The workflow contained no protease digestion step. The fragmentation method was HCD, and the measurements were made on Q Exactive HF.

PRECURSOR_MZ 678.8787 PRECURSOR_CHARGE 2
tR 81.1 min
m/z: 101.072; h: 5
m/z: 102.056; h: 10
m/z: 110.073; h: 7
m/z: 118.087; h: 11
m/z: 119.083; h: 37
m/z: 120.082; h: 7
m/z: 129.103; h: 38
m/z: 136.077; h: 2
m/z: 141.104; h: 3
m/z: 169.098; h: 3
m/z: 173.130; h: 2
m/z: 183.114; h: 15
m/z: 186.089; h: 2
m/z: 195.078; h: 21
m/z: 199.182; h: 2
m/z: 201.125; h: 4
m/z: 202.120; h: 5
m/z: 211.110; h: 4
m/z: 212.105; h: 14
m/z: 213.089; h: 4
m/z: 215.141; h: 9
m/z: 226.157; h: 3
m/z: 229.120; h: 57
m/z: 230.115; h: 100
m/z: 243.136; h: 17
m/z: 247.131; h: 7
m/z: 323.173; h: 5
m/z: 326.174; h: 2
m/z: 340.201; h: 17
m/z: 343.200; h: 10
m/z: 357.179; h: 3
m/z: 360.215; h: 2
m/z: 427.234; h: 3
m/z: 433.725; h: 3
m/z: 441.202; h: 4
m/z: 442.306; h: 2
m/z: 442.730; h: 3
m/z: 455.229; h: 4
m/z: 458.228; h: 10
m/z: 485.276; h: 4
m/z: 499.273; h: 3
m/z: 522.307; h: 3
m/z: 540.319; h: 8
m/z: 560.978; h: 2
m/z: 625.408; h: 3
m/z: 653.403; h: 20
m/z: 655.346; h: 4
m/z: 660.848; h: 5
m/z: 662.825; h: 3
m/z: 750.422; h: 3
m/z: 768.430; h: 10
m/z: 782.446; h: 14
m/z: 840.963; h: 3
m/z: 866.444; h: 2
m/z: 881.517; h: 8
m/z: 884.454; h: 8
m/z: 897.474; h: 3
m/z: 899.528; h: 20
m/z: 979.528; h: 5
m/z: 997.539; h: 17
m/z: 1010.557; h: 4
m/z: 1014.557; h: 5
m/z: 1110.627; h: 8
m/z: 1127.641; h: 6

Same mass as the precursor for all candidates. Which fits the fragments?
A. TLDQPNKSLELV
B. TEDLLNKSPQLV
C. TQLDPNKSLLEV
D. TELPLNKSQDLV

TQLDPNKSLLEV, choice C.

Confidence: almost certain, 99%
Matched peaks:
- immonium Q, 101.072
- immonium E, 102.056
- y1, 118.087
- int SL-CO, 173.130
- int SL-H2O, 183.114
- int SL, 201.125
- a2, 202.120
- b2-H2O, 212.105
- b2-NH3, 213.089
- int LE-CO, 215.141
- y2-H2O, 229.120
- b2, 230.115
- int LE, 243.136
- y2, 247.131
- b3-NH3, 326.174
- int PNK, 340.201
- b3, 343.200
- int QLD, 357.179
- y3, 360.215
- int PNKS, 427.234
- b8-H2O^2+, 433.725
- b4-NH3, 441.202
- int KSLL, 442.306
- b8^2+, 442.730
- int DPNK, 455.229
- b4, 458.228
- b9^2+, 499.273
- int PNKSL, 540.319
- int PNKSLL, 653.403
- b8-H2O, 866.444
- y8-H2O, 881.517
- b8, 884.454
- y8, 899.528
- b9-H2O, 979.528
- b9, 997.539
- y9, 1014.557
- b10, 1110.627
- y10, 1127.641